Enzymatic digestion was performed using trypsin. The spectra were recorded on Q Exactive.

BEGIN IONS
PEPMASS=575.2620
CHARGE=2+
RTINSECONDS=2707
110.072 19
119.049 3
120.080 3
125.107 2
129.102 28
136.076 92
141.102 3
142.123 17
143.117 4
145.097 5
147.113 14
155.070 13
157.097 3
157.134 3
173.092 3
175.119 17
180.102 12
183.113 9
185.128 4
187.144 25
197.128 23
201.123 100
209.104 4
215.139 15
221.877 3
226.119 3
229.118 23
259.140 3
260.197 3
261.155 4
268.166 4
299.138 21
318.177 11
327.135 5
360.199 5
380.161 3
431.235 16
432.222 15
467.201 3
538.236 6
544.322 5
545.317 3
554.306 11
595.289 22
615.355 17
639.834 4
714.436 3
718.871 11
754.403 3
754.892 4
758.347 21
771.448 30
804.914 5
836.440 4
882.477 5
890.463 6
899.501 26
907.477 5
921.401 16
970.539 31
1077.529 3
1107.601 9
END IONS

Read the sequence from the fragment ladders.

The 2+ precursor ion, m/z 575.2620, has neutral mass 1148.509 Da.

y series | from C-terminus | start H2O + H+ (19.018):
y1 147.113: +128.095 = K
y2 261.155: +114.042 = N
y3 318.177: +57.022 = G
y4 432.222: +114.045 = N
y5 595.289: +163.067 = Y
y6 758.347: +163.058 = Y
y7 921.401: +163.054 = Y
Remaining mass between the last y ion and MH+: 228.12 = a gap (could be D + L/I, or E + V, in either order)

From these steps alone: {228.12}YYYNGNK.

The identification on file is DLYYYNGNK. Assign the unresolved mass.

228.12 Da is DL, whose residues add up to 228.111.
Whole peptide: calculated 1148.514 Da, measured 1148.509.

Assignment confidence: almost certain, 99%
Peak identities: y(1)-H2O (129.10), Imm-Y (136.08), y(1) (147.11), a(2) (201.12), b(2) (229.12), y(2) (261.16), y(3) (318.18), y(4) (432.22), y(5) (595.29), y(6) (758.35), y(7) (921.40)